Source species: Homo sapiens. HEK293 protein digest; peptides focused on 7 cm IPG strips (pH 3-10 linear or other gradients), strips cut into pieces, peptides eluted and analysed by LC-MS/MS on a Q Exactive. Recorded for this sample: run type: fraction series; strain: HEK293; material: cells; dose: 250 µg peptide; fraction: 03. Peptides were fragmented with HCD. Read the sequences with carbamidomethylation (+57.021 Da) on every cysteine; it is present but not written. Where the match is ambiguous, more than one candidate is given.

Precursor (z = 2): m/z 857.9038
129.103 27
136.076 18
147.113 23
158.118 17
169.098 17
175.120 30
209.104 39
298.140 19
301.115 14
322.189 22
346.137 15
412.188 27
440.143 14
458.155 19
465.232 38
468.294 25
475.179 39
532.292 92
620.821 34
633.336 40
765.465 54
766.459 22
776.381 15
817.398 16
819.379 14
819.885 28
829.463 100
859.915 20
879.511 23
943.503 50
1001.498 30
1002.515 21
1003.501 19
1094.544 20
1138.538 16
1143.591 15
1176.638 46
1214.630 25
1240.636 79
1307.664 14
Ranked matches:
  SSGNEPAENPVTPM[Oxidation]LR - 0.99
Modifications: oxidation on M14
Formula: C70H115N21O27S
Theoretical neutral mass: 1713.7992 Da
Mass error: -3.6 ppm
Share of listed intensity explained: 60%
Bonds covered: 8 of 15
Source protein: Protein arginine methyltransferase NDUFAF7, mitochondrial (NDUFAF7, Q7L592)
Protein positions: 30-45
Organism: Homo sapiens
Ion assignments:
129.103 27 unassigned
136.076 18 unassigned
147.113 23 unassigned
158.118 17 unassigned
169.098 17 internal PA
175.120 30 y1
209.104 39 unassigned
298.140 19 internal EPA
301.115 14 internal GNE
322.189 22 unassigned
346.137 15 b4
412.188 27 unassigned
440.143 14 unassigned
458.155 19 b5-17
465.232 38 unassigned
468.294 25 y4-64
475.179 39 b5
532.292 92 y4
620.821 34 y11(2+)
633.336 40 y5
765.465 54 y7-64
766.459 22 unassigned
776.381 15 unassigned
817.398 16 unassigned
819.379 14 unassigned
819.885 28 unassigned
829.463 100 y7
859.915 20 unassigned
879.511 23 y8-64
943.503 50 y8
1001.498 30 unassigned
1002.515 21 unassigned
1003.501 19 unassigned
1094.544 20 unassigned
1138.538 16 unassigned
1143.591 15 y10
1176.638 46 y11-64
1214.630 25 unassigned
1240.636 79 y11
1307.664 14 unassigned